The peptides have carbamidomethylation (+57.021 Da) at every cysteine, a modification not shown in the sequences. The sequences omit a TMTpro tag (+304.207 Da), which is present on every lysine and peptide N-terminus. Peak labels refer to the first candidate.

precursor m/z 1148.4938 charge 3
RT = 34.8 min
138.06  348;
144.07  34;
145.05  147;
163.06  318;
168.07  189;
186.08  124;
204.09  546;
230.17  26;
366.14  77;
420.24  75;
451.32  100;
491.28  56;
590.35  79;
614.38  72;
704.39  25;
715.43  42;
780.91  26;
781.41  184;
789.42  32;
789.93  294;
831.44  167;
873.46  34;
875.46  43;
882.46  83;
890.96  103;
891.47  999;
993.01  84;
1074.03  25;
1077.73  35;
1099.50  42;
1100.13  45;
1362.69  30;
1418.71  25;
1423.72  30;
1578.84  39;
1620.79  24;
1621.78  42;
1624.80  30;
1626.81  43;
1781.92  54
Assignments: 138.06 ox HexNAc fragment, 144.07 ox HexNAc fragment, 168.07 ox HexNAc-2H2O, 186.08 ox HexNAc-H2O, 204.09 ox HexNAc, 366.14 ox HexHexNAc, 420.24 b1, 451.32 y1, 491.28 b2, 590.35 b3, 614.38 y2, 704.39 b4, 715.43 y3, 789.93 Y0²⁺, 875.46 y4, 891.47 Y1²⁺, 993.01 Y2²⁺, 1074.03 Y3²⁺, 1578.84 Y0, 1781.92 Y1
Likeliest peptide: DAVN[Glycan:HexNAc2Hex9]CTYK
Conf.: 90%
Modifications: an N-glycan of composition HexNAc2Hex9 on N4 | Formula: C126[13C]14H229N15[15N]4O76S | Calculated mass: 3442.4710 Da | Error: -3.3 ppm | Share of listed intensity explained: 69% | Protein: Integrin beta-3 (ITGB3, P05106) | Position in protein: 677-684 | Precursor neutral mass: 3442.460 Da | Stretches of unproven order: none

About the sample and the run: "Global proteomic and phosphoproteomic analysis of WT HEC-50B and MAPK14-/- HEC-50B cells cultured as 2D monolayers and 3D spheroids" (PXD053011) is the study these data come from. Origin (species): Homo sapiens. Sample conditions: strain: HEC-50B; material: cells; time: 12 days culture; extract: phosphopeptides (Fe-NTA enrichment); mixed conditions: wild type and MAPK14 knockout, 2D monolayer and 3D spheroid; fraction: 3. enzyme=trypsin. Instrument: Orbitrap Exploris 480, HCD.